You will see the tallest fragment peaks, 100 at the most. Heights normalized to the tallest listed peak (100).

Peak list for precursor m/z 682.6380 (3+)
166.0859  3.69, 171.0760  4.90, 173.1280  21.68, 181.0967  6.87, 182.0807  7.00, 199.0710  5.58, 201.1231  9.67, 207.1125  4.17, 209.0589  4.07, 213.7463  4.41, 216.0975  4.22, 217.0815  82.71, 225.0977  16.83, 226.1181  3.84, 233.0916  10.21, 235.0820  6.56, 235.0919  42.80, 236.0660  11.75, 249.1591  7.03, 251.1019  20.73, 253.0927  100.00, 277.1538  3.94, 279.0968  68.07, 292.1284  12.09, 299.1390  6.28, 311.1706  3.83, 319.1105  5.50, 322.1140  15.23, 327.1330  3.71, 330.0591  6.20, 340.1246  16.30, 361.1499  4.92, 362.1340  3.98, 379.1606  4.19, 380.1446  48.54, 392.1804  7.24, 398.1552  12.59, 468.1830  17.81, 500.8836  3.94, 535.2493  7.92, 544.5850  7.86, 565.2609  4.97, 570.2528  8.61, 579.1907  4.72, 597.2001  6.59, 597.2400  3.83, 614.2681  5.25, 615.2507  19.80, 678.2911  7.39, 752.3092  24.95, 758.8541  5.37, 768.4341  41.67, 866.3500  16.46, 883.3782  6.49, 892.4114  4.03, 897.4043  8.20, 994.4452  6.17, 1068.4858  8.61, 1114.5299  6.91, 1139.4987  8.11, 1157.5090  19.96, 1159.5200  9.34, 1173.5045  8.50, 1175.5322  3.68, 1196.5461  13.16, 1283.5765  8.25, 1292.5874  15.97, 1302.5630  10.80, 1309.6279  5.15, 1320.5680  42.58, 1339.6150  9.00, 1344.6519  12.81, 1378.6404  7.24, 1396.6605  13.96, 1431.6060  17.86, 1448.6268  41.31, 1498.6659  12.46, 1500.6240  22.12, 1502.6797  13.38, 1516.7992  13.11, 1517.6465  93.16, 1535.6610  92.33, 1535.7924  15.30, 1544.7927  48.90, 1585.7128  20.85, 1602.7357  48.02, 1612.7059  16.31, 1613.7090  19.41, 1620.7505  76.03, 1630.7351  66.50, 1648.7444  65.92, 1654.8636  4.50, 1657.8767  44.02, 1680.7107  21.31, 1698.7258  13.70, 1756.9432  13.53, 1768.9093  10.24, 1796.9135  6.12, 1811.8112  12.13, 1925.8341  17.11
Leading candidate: DHSGAFHNKYYQSIYDT (prob. 0.99)
Modifications: none | Precursor error: +0.3 ppm | Backbone bonds with an ion: 13 of 16 | From protein: Nicastrin (NCSTN, Q92542) | Organism: Homo sapiens | Order taken from the database: D1-H2, G4-A5, D16-T17
Fragment annotation: [(173.1280, "int(SI-CO)"), (201.1231, "int(SI)"), (216.0975, "int(QS)"), (217.0815, "y2-H2O"), (225.0977, "a2"), (235.0820, "b2-H2O"), (235.0919, "y2"), (249.1591, "int(IY-CO)"), (251.1019, "int(YD-CO)"), (253.0927, "b2"), (277.1538, "int(IY)"), (279.0968, "int(YD)"), (292.1284, "int(YQ)"), (299.1390, "int(YY-CO)"), (322.1140, "b3-H2O"), (327.1330, "int(YY)"), (340.1246, "b3"), (361.1499, "int(YQS-H2O)"), (379.1606, "int(YQS)"), (380.1446, "y3-H2O"), (392.1804, "int(IYD)"), (398.1552, "y3"), (468.1830, "b5"), (570.2528, "b10-H2O^2"), (597.2400, "b6-H2O"), (615.2507, "b6"), (752.3092, "b7"), (866.3500, "b8"), (897.4043, "y15^2"), (994.4452, "b9"), (1139.4987, "b10-H2O"), (1157.5090, "b10"), (1302.5630, "b11-H2O"), (1320.5680, "b11"), (1431.6060, "b12-NH3"), (1448.6268, "b12"), (1517.6465, "b13-H2O"), (1535.6610, "b13"), (1620.7505, "a14"), (1630.7351, "b14-H2O"), (1648.7444, "b14"), (1811.8112, "b15")]

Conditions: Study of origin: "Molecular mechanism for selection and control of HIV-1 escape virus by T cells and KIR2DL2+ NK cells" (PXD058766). The study's record names Homo sapiens and Human immunodeficiency virus 1. The sample: strain: CD4.221-C*12:02; material: B lymphoblastoid cells; treatment: HIV-1 NL4-3 infection; genotype: virus wild type; time: 3 days post infection; extract: HLA class I peptides (W6/32 immunoprecipitation); fraction: odd fraction pool. Digestion: none; peptides measured without protease treatment. The mass spectrometer was Q Exactive HF.